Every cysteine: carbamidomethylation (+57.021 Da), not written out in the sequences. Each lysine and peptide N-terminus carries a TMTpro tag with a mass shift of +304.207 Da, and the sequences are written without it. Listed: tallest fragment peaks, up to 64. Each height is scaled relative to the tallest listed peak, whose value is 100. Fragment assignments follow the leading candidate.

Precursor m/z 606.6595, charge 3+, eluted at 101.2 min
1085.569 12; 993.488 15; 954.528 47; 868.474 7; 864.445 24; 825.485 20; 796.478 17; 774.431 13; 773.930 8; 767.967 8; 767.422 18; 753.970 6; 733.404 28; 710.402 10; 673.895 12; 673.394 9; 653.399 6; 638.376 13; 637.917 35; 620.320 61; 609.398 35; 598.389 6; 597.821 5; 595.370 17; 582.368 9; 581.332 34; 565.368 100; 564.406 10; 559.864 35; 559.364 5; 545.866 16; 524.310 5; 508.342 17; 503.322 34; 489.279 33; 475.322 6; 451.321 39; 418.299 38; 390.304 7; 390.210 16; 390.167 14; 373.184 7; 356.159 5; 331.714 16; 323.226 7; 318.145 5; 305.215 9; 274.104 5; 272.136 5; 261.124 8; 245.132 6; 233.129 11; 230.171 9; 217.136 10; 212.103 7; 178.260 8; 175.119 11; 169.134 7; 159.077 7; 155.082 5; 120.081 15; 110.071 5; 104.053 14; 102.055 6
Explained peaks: 175.119 y1 +R; 390.210 y3 +TN; 489.279 y4 +V; 620.320 y5 +M; 733.404 y6 +L; 864.445 y7 +M; 993.488 y8 +E; 418.299 b1 +I; 565.368 b2 +F; 825.485 b4 +PY; 954.528 b5 +E; 1085.569 b6 +M; 272.136 y2-NH3; 373.184 y3-NH3; 390.304 a1; 217.136 int. ML-CO; 233.129 int. PY-CO; 245.132 int. ML; 261.124 int. PY; 390.167 int. PYE; 102.055 immonium E; 104.053 immonium M; 120.081 immonium F; 305.215 whole tag
Match: IFPYEMLMVTNR
P(correct): 99%
Elemental formula: C77[13C]7H133N17[15N]2O21S2 | Error: +1.4 ppm | Explained intensity: 50% | Cleavages seen: 9 of 11 | Protein: Actin-binding LIM protein 1 (Ablim1, Q8K4G5)

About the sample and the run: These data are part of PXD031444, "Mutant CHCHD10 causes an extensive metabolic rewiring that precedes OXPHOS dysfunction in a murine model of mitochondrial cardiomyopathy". Sample: Mus musculus. The sample: material: heart. The proteins had been digested by trypsin. The mass spectrometer used was Orbitrap Fusion Lumos, with HCD as the fragmentation method.